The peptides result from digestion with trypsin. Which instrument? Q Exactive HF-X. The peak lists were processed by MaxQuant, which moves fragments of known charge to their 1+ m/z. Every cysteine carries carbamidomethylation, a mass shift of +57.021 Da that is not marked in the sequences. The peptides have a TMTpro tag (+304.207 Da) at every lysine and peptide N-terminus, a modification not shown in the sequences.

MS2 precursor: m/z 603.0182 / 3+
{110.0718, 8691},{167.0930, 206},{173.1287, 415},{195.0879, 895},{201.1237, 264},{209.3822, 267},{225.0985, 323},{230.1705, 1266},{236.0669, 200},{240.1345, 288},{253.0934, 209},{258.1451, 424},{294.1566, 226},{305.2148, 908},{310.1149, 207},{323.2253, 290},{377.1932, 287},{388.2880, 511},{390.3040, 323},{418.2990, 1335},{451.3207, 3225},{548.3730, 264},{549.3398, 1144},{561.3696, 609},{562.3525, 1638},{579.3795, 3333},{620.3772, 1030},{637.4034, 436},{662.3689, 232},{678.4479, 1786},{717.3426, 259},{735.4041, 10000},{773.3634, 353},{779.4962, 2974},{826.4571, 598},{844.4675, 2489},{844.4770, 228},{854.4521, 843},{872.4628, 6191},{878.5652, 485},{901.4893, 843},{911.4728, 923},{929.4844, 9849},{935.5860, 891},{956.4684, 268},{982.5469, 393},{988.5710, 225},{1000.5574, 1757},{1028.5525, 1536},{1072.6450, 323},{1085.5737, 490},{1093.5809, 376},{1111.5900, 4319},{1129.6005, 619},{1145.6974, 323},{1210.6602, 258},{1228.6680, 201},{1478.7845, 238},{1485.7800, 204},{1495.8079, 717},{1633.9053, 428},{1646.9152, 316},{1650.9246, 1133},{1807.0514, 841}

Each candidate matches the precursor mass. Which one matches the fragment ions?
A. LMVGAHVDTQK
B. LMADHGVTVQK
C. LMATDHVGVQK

Answer B: LMADHGVTVQK. Matching b and y ions: 5 for A, 16 for B and 8 for C.

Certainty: 99%
Peaks accounted for: imm(H) at 110.0718 | int(HG-CO) at 167.0930 | int(VT-CO) at 173.1287 | int(HG) at 195.0879 | int(VT) at 201.1237 | int(DH-CO) at 225.0985 | int(GVT-H2O) at 240.1345 | int(DH) at 253.0934 | int(GVT) at 258.1451 | int(HGV) at 294.1566 | intact tag at 305.2148 | int(DHG) at 310.1149 | a1 at 390.3040 | b1 at 418.2990 | y1 at 451.3207 | b2 at 549.3398 | y2-H2O at 561.3696 | y2-NH3 at 562.3525 | y2 at 579.3795 | b3 at 620.3772 | y3 at 678.4479 | b4 at 735.4041 | y4 at 779.4962 | a5 at 844.4675 | b5-H2O at 854.4521 | b5 at 872.4628 | y5 at 878.5652 | a6 at 901.4893 | b6-H2O at 911.4728 | b6 at 929.4844 | y6 at 935.5860 | a7 at 1000.5574 | b7 at 1028.5525 | y7 at 1072.6450 | b8-H2O at 1111.5900 | b8 at 1129.6005 | b9-H2O at 1210.6602 | b9 at 1228.6680 | precursor at 1807.0514